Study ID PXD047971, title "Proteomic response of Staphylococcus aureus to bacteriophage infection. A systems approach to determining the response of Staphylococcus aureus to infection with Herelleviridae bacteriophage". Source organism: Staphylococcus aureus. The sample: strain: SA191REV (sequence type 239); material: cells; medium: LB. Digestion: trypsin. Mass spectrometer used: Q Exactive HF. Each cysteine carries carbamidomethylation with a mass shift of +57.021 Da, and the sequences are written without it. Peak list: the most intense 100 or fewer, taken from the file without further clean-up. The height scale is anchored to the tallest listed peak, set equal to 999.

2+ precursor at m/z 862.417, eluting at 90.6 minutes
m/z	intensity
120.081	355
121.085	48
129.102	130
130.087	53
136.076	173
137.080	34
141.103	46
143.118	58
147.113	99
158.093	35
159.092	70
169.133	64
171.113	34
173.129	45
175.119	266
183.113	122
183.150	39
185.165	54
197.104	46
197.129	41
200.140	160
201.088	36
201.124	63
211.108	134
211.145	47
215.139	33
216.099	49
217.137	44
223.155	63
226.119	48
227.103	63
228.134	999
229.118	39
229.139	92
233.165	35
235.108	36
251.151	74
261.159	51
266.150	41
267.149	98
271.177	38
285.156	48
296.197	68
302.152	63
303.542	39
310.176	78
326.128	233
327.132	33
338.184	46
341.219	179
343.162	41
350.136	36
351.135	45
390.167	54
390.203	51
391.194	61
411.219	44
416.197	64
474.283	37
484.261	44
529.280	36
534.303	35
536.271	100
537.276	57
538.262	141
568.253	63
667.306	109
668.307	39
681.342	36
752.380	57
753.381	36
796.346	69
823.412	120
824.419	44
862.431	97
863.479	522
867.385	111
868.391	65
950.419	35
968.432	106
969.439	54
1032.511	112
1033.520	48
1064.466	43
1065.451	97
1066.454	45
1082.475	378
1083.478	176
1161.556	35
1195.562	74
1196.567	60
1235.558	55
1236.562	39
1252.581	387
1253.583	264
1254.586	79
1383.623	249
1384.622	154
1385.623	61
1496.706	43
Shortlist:
  LNIMGINTAEEFSER	0.99
Chemical formula: C73H118N20O26S
Monoisotopic mass: 1722.8247 Da
Share of listed intensity explained: 59%
Cleavages seen: 12 of 14
Protein: HPr kinase/phosphorylase (hprK, P60700)
Order not fixed by the main ion series: L1-N2, S13-E14
What each peak is: 120.081: F immonium; 121.085: F immonium 13C; 143.118: int. GI-CO; 158.093: y(1)-NH3+; 171.113: int. GI; 175.119: y(1)+; 200.140: a(2)+; 201.088: int. AE; 211.108: b(2)-NH3+; 216.099: int. NT; 228.134: b(2)+; 229.139: b(2)+ 13C; 235.108: int. FS; 285.156: int. GIN; 302.152: int. IMG; 341.219: b(3)+; 391.194: y(3)+; 416.197: int. NIMG; 529.280: b(5)+; 538.262: y(4)+; 667.306: y(5)+; 668.307: y(5)+ 13C; 796.346: y(6)+; 867.385: y(7)+; 868.391: y(7)+ 13C; 950.419: y(8)-H2O+; 968.432: y(8)+; 969.439: y(8)+ 13C; 1064.466: y(9)-H2O+; 1065.451: y(9)-NH3+; 1066.454: y(9)-NH3+ 13C; 1082.475: y(9)+; 1083.478: y(9)+ 13C; 1195.562: y(10)+; 1196.567: y(10)+ 13C; 1235.558: y(11)-NH3+; 1236.562: y(11)-NH3+ 13C; 1252.581: y(11)+; 1253.583: y(11)+ 13C; 1254.586: y(11)+ 13C2; 1383.623: y(12)+; 1384.622: y(12)+ 13C; 1385.623: y(12)+ 13C2; 1496.706: y(13)+